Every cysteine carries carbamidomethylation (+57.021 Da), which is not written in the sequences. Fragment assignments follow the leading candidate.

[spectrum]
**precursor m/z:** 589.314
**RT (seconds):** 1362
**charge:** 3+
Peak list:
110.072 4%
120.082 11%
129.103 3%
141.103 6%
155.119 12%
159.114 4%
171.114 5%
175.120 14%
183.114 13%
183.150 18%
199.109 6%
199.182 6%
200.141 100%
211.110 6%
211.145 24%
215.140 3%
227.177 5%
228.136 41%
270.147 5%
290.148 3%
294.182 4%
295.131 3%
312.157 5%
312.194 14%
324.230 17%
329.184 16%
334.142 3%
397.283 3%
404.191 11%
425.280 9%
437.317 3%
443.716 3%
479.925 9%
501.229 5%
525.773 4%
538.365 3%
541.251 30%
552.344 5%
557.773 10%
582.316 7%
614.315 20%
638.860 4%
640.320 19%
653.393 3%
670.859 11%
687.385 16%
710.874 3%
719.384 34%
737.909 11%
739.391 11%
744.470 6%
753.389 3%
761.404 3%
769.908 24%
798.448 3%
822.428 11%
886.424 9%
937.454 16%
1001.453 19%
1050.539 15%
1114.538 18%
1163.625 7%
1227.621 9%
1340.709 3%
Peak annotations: y1 +R at 175.12, y2 +D at 290.15, y3 +N at 404.19, y4 +H at 541.25, y5 +V at 640.32, y6 +V at 739.39, y7 +M[Oxidation] at 886.42, y7(2+) at 443.72, y8 +D at 1001.45, y8(2+) at 501.23, y9 +L at 1114.54, y9(2+) at 557.77, y10 +L at 1227.62, y10(2+) at 614.32, y11 +L at 1340.71, y11(2+) at 670.86, y12(2+) +P at 719.38, y12(3+) at 479.93, y13(2+) +T at 769.91, b2 +NI at 228.14, b3 +T at 329.18, y7-64 at 822.43, y8-64 at 937.45, y9-64 at 1050.54, y9-64(2+) at 525.77, y10-64 at 1163.63, y10-64(2+) at 582.32, y11-64(2+) at 638.86, y12-64(2+) at 687.39, y12-17(2+) at 710.87, y13-64(2+) at 737.91, b2-17 at 211.11, b3-17 at 312.16, a2 at 200.14, int(TP-28) at 171.11, int(PL-28) at 183.15, int(TP) at 199.11, int(LL-28) at 199.18, int(PL) at 211.15, int(IT) at 215.14, int(LL) at 227.18, int(ITP-18) at 294.18, int(ITP) at 312.19, int(PLL) at 324.23, int(ITPL) at 425.28, int(PLLL) at 437.32, int(PLLLD) at 552.34, H immonium at 110.07
ID: NITPLLLDM[Oxidation]VVHNDR
P(correct): 0.99
Modifications: oxidation on M9
Explained intensity: 89%
Neutral mass: 1764.920 Da

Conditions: Organism(s): Homo sapiens. Proteins were subjected to digestion with trypsin. Source instrument: Orbitrap Fusion Lumos.